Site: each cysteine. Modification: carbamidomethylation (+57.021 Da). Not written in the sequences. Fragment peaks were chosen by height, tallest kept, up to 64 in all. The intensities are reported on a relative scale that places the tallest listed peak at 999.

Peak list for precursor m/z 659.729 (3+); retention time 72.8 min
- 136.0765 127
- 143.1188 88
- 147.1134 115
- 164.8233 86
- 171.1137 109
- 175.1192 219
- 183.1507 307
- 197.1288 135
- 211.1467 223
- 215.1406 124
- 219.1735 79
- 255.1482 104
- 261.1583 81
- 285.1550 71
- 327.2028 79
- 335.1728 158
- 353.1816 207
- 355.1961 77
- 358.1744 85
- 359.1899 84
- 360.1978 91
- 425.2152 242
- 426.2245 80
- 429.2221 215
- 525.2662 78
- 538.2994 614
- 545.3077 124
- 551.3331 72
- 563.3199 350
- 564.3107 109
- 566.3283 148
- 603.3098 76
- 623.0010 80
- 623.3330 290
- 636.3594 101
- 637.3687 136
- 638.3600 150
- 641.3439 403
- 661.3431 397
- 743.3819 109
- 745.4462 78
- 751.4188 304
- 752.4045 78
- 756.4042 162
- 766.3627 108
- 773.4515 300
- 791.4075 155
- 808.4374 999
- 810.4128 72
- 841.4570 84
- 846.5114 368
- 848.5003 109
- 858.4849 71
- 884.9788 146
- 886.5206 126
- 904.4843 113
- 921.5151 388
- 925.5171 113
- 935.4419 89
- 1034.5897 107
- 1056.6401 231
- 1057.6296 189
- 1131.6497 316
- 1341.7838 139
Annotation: y_1+ 175.1192; y_3+ 425.2152; y_4+ 538.2994; y_5+ 637.3687; y_6+ 751.4188; y_7+ 808.4374; y_8+ 921.5151; y_9+ 1034.5897; y_10+ 1131.6497; y_10++ 566.3283; y_12+ 1341.7838; b_2+ 171.1137; b_7+ 636.3594; b_9+ 846.5114; b_11+ 1056.6401; y_7-NH3+ 791.4075; y_8-NH3+ 904.4843; a_2+ 143.1188; int IP-CO 183.1507; int IP 211.1467; int LGN 285.1550; int NVL 327.2028; int PGPT 353.1816; int PGPTPL 563.3199; Imm-Y 136.0765
Proposed sequence: LGIPGPTPLPLLGNVLSYR
Confidence: very high
Mods: none; Chemical formula: C93H153N23O24; Matched intensity: 54%; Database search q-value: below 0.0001; Source protein: Cytochrome P450 3A5 (CYP3A5, P20815); Protein positions: 36-54; Species: Homo sapiens; Observed mass: 1976.165 Da; Order not fixed by the main ion series: L1-G2, I3-T7, P8-L9, S17-Y18

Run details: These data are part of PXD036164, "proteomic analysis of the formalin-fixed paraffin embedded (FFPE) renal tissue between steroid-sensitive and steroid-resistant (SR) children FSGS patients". Species of origin: Homo sapiens. Sample conditions: material: kidney biopsy, formalin-fixed paraffin-embedded; clinical group: focal segmental glomerulosclerosis (children). Enzymatic digestion was performed using trypsin. Spectra were acquired by HCD fragmentation; the instrument was Q Exactive HF.